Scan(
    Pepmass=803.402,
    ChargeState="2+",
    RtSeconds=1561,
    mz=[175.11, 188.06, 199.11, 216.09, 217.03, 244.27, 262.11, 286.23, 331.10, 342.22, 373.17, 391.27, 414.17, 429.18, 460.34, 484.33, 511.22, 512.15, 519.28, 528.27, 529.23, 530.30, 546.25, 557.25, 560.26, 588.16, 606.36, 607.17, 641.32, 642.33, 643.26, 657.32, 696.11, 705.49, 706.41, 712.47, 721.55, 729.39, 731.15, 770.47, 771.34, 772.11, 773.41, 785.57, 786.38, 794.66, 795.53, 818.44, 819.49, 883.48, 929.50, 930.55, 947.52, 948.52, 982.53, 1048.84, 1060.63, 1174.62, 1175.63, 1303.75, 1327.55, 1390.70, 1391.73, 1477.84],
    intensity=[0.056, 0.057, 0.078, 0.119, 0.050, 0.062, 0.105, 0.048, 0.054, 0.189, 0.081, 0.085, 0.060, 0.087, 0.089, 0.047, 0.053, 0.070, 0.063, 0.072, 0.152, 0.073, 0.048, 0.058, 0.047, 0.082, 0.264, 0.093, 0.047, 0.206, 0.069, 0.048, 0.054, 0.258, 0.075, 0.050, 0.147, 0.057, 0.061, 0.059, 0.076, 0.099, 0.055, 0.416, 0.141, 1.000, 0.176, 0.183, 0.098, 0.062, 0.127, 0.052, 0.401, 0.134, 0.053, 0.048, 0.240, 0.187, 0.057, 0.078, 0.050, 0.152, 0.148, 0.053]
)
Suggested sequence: QSSENIEIVSKEDK (99%)
Molecular formula: C66H112N18O28
Monoisotopic mass: 1604.7893 Da
Explained intensity: 70%
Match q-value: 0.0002
Measured neutral mass: 1604.789 Da
Interpreted peaks: 188.06: a(2), 199.11: b(2)-NH3, 216.09: b(2), 244.27: y(2)-H2O, 262.11: y(2), 286.23: b(3)-NH3, 373.17: y(3)-H2O, 391.27: y(3), 414.17: b(4)-H2O, 519.28: y(4), 528.27: b(5)-H2O, 529.23: b(5)-NH3, 546.25: b(5), 588.16: y(10)++ or y(5)-H2O, 606.36: y(5), 607.17: y(5) isotope, 641.32: b(6)-H2O, 642.33: b(6)-NH3, 643.26: b(6)-NH3 isotope, 705.49: y(6), 706.41: y(6) isotope, 770.47: b(7)-H2O, 771.34: b(7)-NH3, 794.66: precursor-H2O++, 818.44: y(7), 819.49: y(7) isotope, 883.48: b(8)-H2O, 929.50: y(8)-H2O, 947.52: y(8), 948.52: y(8) isotope, 982.53: b(9)-H2O, 1060.63: y(9), 1174.62: y(10), 1175.63: y(10) isotope, 1303.75: y(11), 1327.55: b(12)-NH3, 1390.70: y(12), 1391.73: y(12) isotope, 1477.84: y(13)

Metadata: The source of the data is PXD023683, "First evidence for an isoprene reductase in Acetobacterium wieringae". Proteins were subjected to digestion with trypsin. For these measurements the instrument was Orbitrap Fusion Lumos and fragmentation was done by HCD. Fragment tolerance: 0.5 m/z.